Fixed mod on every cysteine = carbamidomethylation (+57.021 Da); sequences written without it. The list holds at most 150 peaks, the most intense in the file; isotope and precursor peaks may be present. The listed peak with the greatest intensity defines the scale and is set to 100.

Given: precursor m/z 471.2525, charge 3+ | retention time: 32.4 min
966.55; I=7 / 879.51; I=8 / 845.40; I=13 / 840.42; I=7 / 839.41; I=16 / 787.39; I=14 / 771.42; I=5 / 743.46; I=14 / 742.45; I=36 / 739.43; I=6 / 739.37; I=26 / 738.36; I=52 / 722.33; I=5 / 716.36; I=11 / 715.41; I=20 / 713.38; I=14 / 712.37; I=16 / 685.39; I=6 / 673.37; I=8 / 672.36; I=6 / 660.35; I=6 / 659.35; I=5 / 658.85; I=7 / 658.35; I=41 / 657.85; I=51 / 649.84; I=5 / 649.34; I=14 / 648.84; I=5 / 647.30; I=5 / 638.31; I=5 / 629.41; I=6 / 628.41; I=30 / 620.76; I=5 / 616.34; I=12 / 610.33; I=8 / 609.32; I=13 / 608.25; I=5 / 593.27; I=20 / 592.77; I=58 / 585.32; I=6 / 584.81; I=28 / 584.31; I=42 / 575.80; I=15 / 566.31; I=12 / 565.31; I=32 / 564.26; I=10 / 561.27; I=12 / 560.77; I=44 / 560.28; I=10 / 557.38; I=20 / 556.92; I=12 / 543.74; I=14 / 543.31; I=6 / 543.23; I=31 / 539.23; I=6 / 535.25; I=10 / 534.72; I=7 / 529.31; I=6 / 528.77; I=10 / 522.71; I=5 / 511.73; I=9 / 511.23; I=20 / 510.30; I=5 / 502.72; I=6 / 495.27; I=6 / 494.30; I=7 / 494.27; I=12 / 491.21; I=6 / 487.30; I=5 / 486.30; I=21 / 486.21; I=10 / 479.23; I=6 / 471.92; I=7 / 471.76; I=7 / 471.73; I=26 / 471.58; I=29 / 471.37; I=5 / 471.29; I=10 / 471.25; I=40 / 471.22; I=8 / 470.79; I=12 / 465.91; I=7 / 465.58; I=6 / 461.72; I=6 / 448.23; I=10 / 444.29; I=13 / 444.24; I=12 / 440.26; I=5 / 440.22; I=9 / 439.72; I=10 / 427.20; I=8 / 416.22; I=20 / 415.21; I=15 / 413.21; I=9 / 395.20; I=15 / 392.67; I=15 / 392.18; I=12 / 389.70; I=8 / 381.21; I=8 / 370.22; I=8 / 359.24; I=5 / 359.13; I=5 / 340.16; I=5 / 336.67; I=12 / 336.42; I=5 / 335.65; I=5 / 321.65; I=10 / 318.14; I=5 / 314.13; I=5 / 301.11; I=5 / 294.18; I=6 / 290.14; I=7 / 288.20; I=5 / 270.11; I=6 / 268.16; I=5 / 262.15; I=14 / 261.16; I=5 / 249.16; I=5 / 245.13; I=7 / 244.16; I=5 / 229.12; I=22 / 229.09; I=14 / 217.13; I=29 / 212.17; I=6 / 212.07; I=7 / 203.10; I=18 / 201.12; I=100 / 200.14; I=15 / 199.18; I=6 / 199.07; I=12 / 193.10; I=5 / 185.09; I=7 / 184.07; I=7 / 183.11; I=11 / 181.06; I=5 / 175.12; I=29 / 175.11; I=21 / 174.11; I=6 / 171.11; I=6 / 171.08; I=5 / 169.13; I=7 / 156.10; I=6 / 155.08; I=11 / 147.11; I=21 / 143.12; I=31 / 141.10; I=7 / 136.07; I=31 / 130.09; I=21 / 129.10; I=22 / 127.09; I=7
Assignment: PFSNSHNALK[+27.9949]LR - highly likely, 90%
PTMs: formylation on K10; Formula: C62H98N20O18; Precursor mass error: -0.8 ppm; Intensity explained: 27%; Cleavages seen: 10 of 11; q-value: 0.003; Species: Homo sapiens; Order not fixed by the main ion series: S3-N4
Fragment assignments: 175.12 -> y1 | 288.20 -> y2 | 444.29 -> y3 | 557.38 -> y4 | 628.41 -> y5 | 742.45 -> y6 | 879.51 -> y7 | 440.26 -> y7++ | 966.55 -> y8 | 584.31 -> y10++ | 657.85 -> y11++ | 245.13 -> b2 | 335.65 -> b6++ | 392.67 -> b7++ | 575.80 -> y10-NH3++ | 648.84 -> y11-H2O++ | 649.34 -> y11-NH3++ | 217.13 -> a2 | 465.58 -> precursor-NH3+++ | 471.25 -> precursor+++ | 465.91 -> precursor-NH3+++ 13C | 471.58 -> precursor+++ 13C | 471.92 -> precursor+++ 13C2 | 584.81 -> y10++ 13C | 585.32 -> y10++ 13C2 | 629.41 -> y5 13C | 649.84 -> y11-NH3++ 13C | 658.35 -> y11++ 13C | 658.85 -> y11++ 13C2 | 659.35 -> y11++ 13C3 | 743.46 -> y6 13C

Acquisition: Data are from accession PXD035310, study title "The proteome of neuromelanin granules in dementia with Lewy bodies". Biological source: Homo sapiens. Protease for the digest: trypsin. Setup: Orbitrap Fusion Lumos, HCD.